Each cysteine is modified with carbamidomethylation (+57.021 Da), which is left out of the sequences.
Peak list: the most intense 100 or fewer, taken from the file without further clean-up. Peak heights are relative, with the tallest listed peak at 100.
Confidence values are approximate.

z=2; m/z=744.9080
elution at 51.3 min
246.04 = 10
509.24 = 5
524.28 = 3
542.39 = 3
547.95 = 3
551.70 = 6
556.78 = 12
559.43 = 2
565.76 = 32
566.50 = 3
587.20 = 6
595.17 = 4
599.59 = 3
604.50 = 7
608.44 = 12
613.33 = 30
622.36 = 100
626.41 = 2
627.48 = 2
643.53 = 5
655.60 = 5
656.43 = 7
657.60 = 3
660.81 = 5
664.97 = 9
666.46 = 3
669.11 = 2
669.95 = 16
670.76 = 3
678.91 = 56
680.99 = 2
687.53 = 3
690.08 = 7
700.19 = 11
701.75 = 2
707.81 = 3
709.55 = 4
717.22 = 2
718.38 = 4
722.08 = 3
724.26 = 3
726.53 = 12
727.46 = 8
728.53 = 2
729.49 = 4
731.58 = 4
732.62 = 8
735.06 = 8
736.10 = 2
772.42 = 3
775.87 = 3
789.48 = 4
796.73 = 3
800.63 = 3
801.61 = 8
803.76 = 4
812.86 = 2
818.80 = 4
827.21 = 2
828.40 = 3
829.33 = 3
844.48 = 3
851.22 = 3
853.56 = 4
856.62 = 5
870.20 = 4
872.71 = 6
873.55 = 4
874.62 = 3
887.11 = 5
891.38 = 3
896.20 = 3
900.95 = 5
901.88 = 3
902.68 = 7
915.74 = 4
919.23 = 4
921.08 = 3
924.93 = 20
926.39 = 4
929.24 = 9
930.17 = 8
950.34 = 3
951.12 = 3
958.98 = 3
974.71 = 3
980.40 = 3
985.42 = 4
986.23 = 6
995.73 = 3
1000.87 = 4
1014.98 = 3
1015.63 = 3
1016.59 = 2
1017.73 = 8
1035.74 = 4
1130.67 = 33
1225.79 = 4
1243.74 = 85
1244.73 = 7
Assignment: AMLRDLTTDLIIN
Posterior probability: 99%
Also possible: -
Modifications: none | Calculated monoisotopic mass: 1487.8018 Da | Error: -0.2 ppm | Matched intensity: 44% | Taxon: Bacillus subtilis
Fragment annotation: y2 (246.04) | b7 (801.61) | b10 (1130.67) | b10++ (565.76) | b11 (1243.74) | b11++ (622.36) | b12++ (678.91) | b11-H2O (1225.79) | a5 (559.43) | y9 or b9 (1017.73) | b11 13C (1244.73)

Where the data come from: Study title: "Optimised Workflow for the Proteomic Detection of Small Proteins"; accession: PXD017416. The sample analysed here came from Bacillus subtilis subsp. subtilis str. 168. The sample: strain: 168 trp+; material: cells (intracellular proteins); extract: Lys-C digest; method: LTQ Orbitrap Elite, CID. Fragmentation method: CID. Expect fragment mass errors of up to 0.5 m/z.